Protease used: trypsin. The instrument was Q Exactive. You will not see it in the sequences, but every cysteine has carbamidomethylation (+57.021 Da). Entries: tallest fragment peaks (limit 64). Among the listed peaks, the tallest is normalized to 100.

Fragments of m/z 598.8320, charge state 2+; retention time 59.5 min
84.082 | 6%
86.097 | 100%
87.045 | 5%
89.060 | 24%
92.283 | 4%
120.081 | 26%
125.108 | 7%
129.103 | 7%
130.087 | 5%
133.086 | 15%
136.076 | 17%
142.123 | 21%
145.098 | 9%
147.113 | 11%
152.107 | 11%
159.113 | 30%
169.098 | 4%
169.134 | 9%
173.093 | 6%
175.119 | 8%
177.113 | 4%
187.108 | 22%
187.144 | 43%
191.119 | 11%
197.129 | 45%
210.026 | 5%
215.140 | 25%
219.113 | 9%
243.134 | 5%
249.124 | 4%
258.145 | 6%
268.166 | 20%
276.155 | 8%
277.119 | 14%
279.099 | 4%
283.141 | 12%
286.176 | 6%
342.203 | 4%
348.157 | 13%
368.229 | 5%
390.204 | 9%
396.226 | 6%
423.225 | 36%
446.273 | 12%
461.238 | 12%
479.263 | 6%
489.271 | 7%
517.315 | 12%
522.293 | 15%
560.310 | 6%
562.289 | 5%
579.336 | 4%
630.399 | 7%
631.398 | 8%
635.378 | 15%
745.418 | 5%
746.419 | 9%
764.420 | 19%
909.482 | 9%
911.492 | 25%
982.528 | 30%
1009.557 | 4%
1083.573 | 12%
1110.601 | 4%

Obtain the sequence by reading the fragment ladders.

Taking the precursor at m/z 598.8320 with its charge of 2+, we get a neutral mass of 1195.649 Da.

y ions in order from the C-terminus, measured from water plus a proton (19.018):
y1 147.113: +128.095 = K
y2 276.155: +129.042 = E
y3 423.225: +147.070 = F
y4 522.293: +99.068 = V
y5 635.378: +113.085 = L/I
y6 764.420: +129.042 = E
y7 911.492: +147.072 = F
y8 982.528: +71.036 = A
y9 1083.573: +101.045 = T
The whole peptide (MH+) lies 113.08 above the last y ion, matching L/I

b series, read from the N-terminus, beginning at a proton (1.007):
b2 215.140: +214.133 = a gap consistent with L/I + T
b3 286.176: +71.036 = A
b5 562.289: +276.113 = a gap consistent with E + F

The peptide LTAFELVFEK is the match, with a theoretical mass of 1195.649 Da. The mass differences alone cannot distinguish L from I.

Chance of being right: 99%
Annotated peaks:
84.082,K-NH3 immonium
86.097,L/I immonium
120.081,F immonium
129.103,y1-H2O
130.087,y1-NH3
145.098,TA-CO internal
147.113,y1
173.093,TA internal
187.144,a2
191.119,AF-CO internal
197.129,b2-H2O
215.140,b2
219.113,AF internal
243.134,EL internal
249.124,FE-CO internal
258.145,y2-H2O
268.166,b3-H2O
276.155,y2
277.119,FE internal
286.176,b3
342.203,ELV internal
348.157,AFE internal
390.204,FEL internal
423.225,y3
461.238,AFEL internal
489.271,FELV internal
522.293,y4
562.289,b5
635.378,y5
764.420,y6
911.492,y7
982.528,y8
1083.573,y9